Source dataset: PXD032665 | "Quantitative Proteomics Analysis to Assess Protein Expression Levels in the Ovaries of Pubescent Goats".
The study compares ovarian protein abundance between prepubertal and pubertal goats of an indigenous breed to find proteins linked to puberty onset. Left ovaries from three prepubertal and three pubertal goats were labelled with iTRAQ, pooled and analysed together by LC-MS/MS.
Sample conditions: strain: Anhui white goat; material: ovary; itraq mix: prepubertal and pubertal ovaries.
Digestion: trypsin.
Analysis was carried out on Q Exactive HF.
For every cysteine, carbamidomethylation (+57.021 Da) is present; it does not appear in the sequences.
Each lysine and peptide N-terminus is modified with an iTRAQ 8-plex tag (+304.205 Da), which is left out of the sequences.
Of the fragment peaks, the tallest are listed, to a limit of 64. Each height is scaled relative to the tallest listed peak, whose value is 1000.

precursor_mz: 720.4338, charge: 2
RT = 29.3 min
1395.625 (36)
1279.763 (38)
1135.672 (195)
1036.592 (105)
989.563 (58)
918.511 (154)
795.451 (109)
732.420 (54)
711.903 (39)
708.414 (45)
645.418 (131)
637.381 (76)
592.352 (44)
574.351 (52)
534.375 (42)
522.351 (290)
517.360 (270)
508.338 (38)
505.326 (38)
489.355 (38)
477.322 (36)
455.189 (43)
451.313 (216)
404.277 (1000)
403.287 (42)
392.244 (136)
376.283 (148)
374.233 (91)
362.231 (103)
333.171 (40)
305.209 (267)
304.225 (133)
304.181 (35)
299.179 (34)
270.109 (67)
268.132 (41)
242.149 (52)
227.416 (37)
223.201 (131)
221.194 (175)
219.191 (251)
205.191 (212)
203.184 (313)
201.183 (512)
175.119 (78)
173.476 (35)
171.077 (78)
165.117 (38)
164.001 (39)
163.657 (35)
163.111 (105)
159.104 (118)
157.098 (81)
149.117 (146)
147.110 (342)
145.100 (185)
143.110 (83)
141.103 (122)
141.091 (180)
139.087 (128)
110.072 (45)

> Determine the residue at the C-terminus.
K (lysine).

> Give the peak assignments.
451.313 is y1 +K, 522.351 is y2 +A, 637.381 is y3 +D, 708.414 is y4 +A, 795.451 is y5 +S, 1036.592 is y7 +IQ, 404.277 is b1 +V, 517.360 is b2 +I, 645.418 is b3 +Q, 918.511 is b6 +SAD, 505.326 is y2-NH3, 376.283 is a1, 305.209 is whole tag

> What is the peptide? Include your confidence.
VIQSADAK (prob. 99%)